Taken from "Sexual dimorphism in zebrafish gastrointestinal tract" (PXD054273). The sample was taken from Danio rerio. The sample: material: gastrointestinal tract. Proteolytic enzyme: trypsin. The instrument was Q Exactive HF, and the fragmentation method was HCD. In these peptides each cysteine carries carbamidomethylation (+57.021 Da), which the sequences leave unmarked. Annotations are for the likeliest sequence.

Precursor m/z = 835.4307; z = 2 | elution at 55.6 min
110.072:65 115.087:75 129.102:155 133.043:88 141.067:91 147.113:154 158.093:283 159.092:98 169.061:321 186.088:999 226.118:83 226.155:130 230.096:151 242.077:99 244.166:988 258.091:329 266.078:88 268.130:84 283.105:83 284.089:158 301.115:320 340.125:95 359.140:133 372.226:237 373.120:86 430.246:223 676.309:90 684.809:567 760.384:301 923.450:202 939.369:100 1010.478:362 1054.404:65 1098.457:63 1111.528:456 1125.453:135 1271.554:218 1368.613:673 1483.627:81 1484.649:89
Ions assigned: nothing assigned
Sequence: not identified